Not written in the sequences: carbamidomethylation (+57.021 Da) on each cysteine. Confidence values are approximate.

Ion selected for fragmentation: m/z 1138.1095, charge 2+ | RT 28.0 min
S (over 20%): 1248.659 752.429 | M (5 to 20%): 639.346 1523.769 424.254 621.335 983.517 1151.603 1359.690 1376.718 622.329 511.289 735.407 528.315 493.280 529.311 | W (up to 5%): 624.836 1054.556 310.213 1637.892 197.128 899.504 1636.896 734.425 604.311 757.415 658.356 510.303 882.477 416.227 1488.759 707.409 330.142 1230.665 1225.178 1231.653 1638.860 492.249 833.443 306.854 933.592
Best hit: (+26.02)-LGLNSQLFQPPAPEVELGPSR - 85%
Modifications: an acetaldehyde adduct on the N-terminus; Precursor error: +1.6 ppm; Explained intensity: 94%; Backbone bonds with an ion: 15 of 20; Protein: ADAMTS-like protein 2 (Adamtsl2, Q7TSK7); Residues: 386-406; Neutral mass: 2274.204 Da
Annotated peaks: 197.128 -> b2, 310.213 -> b3, 330.142 -> int. NSQ, 416.227 -> y4, 424.254 -> b4, 492.249 -> int. PPAPE, 493.280 -> b5-18, 511.289 -> b5, 529.311 -> y5, 621.335 -> b6-18, 622.329 -> b6-17, 624.836 -> y12^2+, 639.346 -> b6, 658.356 -> y6, 734.425 -> b7-18, 735.407 -> b7-17, 752.429 -> b7, 757.415 -> y7, 882.477 -> b8-17, 899.504 -> b8, 983.517 -> y9, 1054.556 -> y10, 1151.603 -> y11, 1230.665 -> y12-18, 1231.653 -> y12-17, 1248.659 -> y12, 1359.690 -> y13-17, 1376.718 -> y13, 1523.769 -> y14, 1636.896 -> y15, 1637.892 -> y15 13C

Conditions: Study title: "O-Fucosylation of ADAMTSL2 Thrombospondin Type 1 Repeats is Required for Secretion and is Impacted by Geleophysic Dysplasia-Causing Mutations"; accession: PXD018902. Organism: Mus musculus. Digestion: trypsin. Fragmentation was carried out by HCD, with Q Exactive as the instrument.